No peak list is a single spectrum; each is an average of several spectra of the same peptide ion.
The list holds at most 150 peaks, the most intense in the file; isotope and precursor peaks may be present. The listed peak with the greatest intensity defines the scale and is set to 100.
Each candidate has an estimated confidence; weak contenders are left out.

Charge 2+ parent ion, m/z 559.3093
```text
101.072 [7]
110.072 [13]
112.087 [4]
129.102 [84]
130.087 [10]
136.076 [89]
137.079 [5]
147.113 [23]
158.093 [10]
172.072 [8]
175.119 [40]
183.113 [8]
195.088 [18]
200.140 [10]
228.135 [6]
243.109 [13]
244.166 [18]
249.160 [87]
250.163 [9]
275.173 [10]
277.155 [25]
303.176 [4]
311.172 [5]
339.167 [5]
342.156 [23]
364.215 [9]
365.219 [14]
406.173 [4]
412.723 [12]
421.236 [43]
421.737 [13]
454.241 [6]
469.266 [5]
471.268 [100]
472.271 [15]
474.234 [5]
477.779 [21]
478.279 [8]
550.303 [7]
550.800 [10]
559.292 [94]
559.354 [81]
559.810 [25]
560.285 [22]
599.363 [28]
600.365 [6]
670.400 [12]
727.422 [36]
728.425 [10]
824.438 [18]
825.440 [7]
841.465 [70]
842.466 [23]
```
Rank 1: YLNGAKPAGAR - 0.99
Explained intensity: 62% | Cleavages seen: 8 of 10 | Protein: Protein tas (tas, P0A9T4) | Protein positions: 245-255 | Stretches of unproven order: P7-A8, G9-A10
Marked peaks:
112.087,Imm-R-NH3
136.076,Imm-Y
137.079,Imm-Y iso1
158.093,y1-NH3
172.072,internal-NG
175.119,y1
200.140,internal-AK
228.135,internal-LN
243.109,internal-NGA
249.160,a2
250.163,a2 iso1
277.155,b2
303.176,y3
364.215,y8^2
412.723,y9-NH3^2
421.236,y9^2
421.737,y9^2 iso1
454.241,y5-NH3
469.266,y10-NH3^2
471.268,y5
472.271,y5 iso1
477.779,y10^2
478.279,y10^2 iso1
550.303,prec-H2O^2
550.800,prec-NH3^2
599.363,y6
600.365,y6 iso1
670.400,y7
727.422,y8
728.425,y8 iso1
824.438,y9-NH3
825.440,y9-NH3 iso1
841.465,y9
842.466,y9 iso1

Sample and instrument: Sampled organism(s): Escherichia coli. Fragmentation mode: HCD.